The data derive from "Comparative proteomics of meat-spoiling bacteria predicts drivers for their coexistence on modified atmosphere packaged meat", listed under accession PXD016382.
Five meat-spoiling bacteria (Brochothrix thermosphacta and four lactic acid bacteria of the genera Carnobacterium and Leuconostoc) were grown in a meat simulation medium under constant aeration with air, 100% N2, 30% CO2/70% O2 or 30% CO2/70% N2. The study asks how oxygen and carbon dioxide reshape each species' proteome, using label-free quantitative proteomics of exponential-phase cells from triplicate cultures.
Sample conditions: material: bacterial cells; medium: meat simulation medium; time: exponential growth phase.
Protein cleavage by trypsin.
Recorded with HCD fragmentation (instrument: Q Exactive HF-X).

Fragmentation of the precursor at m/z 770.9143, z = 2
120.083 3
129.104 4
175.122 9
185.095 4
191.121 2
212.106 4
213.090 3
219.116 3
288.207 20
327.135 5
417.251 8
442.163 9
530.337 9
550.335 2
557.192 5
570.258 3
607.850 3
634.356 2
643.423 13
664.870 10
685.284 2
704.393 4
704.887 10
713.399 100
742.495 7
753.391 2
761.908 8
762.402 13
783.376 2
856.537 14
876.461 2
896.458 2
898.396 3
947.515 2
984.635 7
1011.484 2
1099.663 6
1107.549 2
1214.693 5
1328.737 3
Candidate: DPNDDKNVIIEIR (high, 99%)
Modified residues: none | Mass error: +16.1 ppm | Backbone bonds with an ion: 12 of 12 | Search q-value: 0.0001 | Precursor neutral mass: 1539.814 Da | Order not fixed by the main ion series: none
Explained peaks: y(12)(2+) at 713.40, y(2) at 288.21, y(7) at 856.54, precursor-NH3(2+) at 762.40, y(5) at 643.42, y(12)-NH3(2+) at 704.89, y(11)(2+) at 664.87, b(4) at 442.16, y(1) at 175.12, y(4) at 530.34, y(3) at 417.25, precursor-H2O(2+) at 761.91, y(8) at 984.64, y(6) at 742.50, y(9) at 1099.66, y(10) at 1214.69, b(3) at 327.14, b(5) at 557.19, a(2) at 185.10, internal-PN at 212.11, y(12)-H2O(2+) at 704.39, b(2) at 213.09, y(11) at 1328.74, y(10)(2+) at 607.85, internal-PNDDK at 570.26, b(8) at 898.40, b(10)-NH3 at 1107.55, b(9) at 1011.48, b(6) at 685.28, y(9)(2+) at 550.34